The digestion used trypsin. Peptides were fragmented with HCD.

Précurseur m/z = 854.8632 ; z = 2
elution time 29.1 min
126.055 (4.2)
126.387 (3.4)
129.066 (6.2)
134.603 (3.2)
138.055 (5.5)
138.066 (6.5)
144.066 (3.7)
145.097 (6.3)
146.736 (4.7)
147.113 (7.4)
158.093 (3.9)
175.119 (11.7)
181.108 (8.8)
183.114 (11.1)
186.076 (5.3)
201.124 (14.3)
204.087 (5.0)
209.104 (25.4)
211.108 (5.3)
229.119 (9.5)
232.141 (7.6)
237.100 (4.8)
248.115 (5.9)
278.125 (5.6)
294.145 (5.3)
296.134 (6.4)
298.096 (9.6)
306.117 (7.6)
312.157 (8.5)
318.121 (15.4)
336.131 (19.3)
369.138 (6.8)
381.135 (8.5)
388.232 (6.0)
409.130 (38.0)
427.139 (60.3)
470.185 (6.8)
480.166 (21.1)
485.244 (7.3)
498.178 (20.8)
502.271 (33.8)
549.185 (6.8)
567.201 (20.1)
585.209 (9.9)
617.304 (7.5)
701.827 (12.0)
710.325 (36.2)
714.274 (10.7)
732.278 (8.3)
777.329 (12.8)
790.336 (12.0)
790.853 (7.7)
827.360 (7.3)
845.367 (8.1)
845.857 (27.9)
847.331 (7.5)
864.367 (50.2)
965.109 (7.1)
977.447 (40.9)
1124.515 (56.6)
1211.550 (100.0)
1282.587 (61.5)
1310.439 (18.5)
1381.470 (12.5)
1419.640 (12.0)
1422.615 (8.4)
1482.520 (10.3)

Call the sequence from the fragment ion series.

The precursor at m/z 854.8632, charge 2+, has a neutral mass of 1707.712 Da.

y series, reading in from the C-terminus, initial value water plus a proton (19.018):
y1 175.119: +156.101 = R
y2 232.141: +57.022 = G
y(n) 388.232: +156.091 = a gap that fits R, or G + V (order open)
y(n) 502.271: +114.039 = N
y(n) 617.304: +115.033 = D
y(n) 777.329: +160.025 = C(+57.02)
y(n) 864.367: +87.038 = S
y(n) 977.447: +113.080 = L/I
y(n) 1124.515: +147.068 = F
y(n) 1211.550: +87.035 = S
y(n) 1282.587: +71.037 = A
y(n) 1419.640: +137.053 = H
Step from the final y ion to the whole peptide (MH+): 289.08 = a gap that fits C(+57.02) + E (order open)

Start at 1.007 (a proton) and follow the b series from the N-terminus:
b(n) 427.139: +426.132 = an unassigned stretch
b(n) 498.178: +71.039 = A
b(n) 585.209: +87.031 = S
b(n) 732.278: +147.069 = F
b(n) 845.367: +113.089 = L/I

So far the sequence reads (289.08 Da)HASFLSC[Carbamidomethyl]DN(156.091 Da)GR, with masses in place of the unread parts. Each L may be isoleucine.

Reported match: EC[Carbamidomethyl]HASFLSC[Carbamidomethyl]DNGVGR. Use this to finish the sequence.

289.08 = EC[Carbamidomethyl] (calculated 289.073)
156.091 = GV (calculated 156.090)
Peptide mass: 1707.709 Da (calculated).

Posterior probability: 0.99
Identified fragments: 175.119 = y1, 232.141 = y2, 388.232 = y4, 502.271 = y5, 617.304 = y6, 777.329 = y7, 864.367 = y8, 977.447 = y9, 1124.515 = y10, 1211.550 = y11, 1282.587 = y12, 1419.640 = y13, 710.325 = y13 2+, 790.336 = y14 2+, 427.139 = b3, 498.178 = b4, 585.209 = b5, 732.278 = b6, 845.367 = b7, 158.093 = y1-NH3, 485.244 = y5-NH3, 847.331 = y8-NH3, 409.130 = b3-H2O, 480.166 = b4-H2O, 567.201 = b5-H2O, 714.274 = b6-H2O, 827.360 = b7-H2O, 470.185 = a4, 845.857 = precursor-H2O 2+, 181.108 = int(HA-CO), 183.114 = int(LS-H2O), 201.124 = int(LS), 209.104 = int(HA), 278.125 = int(HAS-H2O), 296.134 = int(HAS), 298.096 = int(C[Carbamidomethyl]H)